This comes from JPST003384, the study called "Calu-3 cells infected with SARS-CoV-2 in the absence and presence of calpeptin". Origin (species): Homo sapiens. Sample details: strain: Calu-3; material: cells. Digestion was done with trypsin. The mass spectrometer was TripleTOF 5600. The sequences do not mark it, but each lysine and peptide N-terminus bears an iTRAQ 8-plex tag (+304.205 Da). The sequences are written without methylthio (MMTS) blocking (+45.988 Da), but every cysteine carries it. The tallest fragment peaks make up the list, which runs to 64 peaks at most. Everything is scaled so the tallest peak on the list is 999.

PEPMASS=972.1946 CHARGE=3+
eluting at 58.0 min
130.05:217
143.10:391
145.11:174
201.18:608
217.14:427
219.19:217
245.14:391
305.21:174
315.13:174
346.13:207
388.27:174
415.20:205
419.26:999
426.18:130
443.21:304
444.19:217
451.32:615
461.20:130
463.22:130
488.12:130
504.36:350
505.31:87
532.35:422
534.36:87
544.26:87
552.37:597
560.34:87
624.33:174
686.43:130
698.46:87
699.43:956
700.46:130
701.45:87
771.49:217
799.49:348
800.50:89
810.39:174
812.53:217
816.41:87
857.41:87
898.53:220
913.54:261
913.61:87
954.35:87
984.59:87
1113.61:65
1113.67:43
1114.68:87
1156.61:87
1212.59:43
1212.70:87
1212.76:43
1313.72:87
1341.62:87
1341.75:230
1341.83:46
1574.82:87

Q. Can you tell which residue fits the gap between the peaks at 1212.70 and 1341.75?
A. Difference 129.05, in line with glutamate (E) (residue mass 129.04).

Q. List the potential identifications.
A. NLPGLVQEGEPFSEEATLFTK
Confidence in the match: high

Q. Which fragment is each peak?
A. 305.21 -> cleaved tag, 315.13 -> QEG internal, 419.26 -> b1, 451.32 -> y1, 532.35 -> b2, 534.36 -> y2-H2O, 552.37 -> y2, 624.33 -> PGLVQE internal, 699.43 -> y3, 799.49 -> b5, 812.53 -> y4, 984.59 -> y6, 1212.70 -> b9, 1341.75 -> b10

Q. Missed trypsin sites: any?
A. Missed sites: 0.